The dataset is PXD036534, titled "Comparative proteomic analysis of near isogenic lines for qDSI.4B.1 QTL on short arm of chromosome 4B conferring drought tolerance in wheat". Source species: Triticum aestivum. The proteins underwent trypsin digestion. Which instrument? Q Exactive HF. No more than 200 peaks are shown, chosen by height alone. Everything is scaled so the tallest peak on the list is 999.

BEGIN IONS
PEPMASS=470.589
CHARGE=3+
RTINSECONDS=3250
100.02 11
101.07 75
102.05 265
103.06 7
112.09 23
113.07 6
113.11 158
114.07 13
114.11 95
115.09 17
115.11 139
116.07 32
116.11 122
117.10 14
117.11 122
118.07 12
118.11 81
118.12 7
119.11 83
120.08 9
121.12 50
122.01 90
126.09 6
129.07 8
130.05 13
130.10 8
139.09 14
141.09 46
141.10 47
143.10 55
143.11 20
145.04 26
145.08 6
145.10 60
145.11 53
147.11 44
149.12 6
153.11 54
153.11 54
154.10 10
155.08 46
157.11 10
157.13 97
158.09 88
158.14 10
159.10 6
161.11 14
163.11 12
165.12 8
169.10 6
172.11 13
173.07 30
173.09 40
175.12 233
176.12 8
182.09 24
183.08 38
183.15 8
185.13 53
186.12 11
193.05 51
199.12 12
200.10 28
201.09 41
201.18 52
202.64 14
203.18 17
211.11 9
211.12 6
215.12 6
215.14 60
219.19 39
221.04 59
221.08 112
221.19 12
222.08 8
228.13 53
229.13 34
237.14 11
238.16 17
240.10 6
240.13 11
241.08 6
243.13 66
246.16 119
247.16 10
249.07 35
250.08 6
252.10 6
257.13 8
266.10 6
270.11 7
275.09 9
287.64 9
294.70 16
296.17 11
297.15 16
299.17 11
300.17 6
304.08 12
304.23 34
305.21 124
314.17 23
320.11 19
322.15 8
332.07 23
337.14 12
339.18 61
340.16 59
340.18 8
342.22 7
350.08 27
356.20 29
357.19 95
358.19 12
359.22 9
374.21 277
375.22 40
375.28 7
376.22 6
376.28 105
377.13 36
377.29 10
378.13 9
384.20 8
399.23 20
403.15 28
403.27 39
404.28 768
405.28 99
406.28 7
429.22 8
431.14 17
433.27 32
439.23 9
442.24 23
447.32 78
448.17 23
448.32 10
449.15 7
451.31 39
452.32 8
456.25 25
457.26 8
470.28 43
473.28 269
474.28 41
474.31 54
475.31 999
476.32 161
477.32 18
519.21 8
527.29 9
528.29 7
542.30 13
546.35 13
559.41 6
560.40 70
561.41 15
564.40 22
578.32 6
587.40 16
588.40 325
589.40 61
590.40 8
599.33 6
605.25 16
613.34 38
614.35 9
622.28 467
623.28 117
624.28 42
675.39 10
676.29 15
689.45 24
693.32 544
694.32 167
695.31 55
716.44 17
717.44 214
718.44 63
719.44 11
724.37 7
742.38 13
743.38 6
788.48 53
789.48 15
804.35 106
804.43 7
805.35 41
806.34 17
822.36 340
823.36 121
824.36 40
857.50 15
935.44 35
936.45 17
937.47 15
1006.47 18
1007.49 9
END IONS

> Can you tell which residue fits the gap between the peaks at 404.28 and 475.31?
Delta = 71.03; match: alanine (A) (residue mass 71.04).

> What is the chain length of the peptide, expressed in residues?
Residue count: 10.

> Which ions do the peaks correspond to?
175.12: y1
246.16: y2
374.21: y3
473.28: y4
237.14: y4++
622.28: y5
693.32: y6
822.36: y7
935.44: y8
1006.47: y9
404.28: b1
475.31: b2
588.40: b3
717.44: b4
788.48: b5
157.11: y1-H2O
158.09: y1-NH3
229.13: y2-NH3
356.20: y3-H2O
357.19: y3-NH3
456.25: y4-NH3
605.25: y5-NH3
676.29: y6-NH3
804.35: y7-H2O
376.28: a1
447.32: a2
560.40: a3
689.45: a4
157.13: int AL-CO
172.11: int QA-CO
173.09: int EA-CO
183.08: int EA-H2O
185.13: int AL
193.05: int AC(+45.99)-CO
200.10: int QA
201.09: int EA
215.14: int LE-CO
221.04: int AC(+45.99)
221.08: int C(+45.99)V-CO
228.13: int VQ
243.13: int LE
249.07: int C(+45.99)V
299.17: int VQA
314.17: int ALE
320.11: int AC(+45.99)V
332.07: int EAC(+45.99)-H2O
350.08: int EAC(+45.99)
377.13: int C(+45.99)VQ
448.17: int AC(+45.99)VQ
449.15: int EAC(+45.99)V
101.07: immonium Q
102.05: immonium E
112.09: immonium R-NH3
305.21: cleaved tag
113.11: tag reporter
114.11: tag reporter
115.11: tag reporter
116.11: tag reporter
117.10: tag reporter
117.11: tag reporter
118.11: tag reporter
118.12: tag reporter
119.11: tag reporter
121.12: tag reporter
103.06: immonium E M+1
158.14: int AL-CO M+1
176.12: y1 M+1
222.08: int C(+45.99)V-CO M+1
247.16: y2 M+1
250.08: int C(+45.99)V M+1
358.19: y3-NH3 M+1
375.22: y3 M+1
376.22: y3 M+2
377.29: a1 M+1
378.13: int C(+45.99)VQ M+1
405.28: b1 M+1
406.28: b1 M+2
448.32: a2 M+1
457.26: y4-NH3 M+1
474.28: y4 M+1
476.32: b2 M+1
477.32: b2 M+2
561.41: a3 M+1
589.40: b3 M+1
590.40: b3 M+2
623.28: y5 M+1
694.32: y6 M+1
718.44: b4 M+1
719.44: b4 M+2
789.48: b5 M+1
805.35: y7-H2O M+1
823.36: y7 M+1
824.36: y7 M+2
936.45: y8 M+1
1007.49: y9 M+1

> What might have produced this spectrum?
(+304.21)-VALEAC(+45.99)VQAR (99%)

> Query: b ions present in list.
b1, b2, b3, b4 and b5.

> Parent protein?
Ribulose bisphosphate carboxylase large chain (rbcL, P11383), residues 422 to 431 (not unique: other genes encoding it, 8).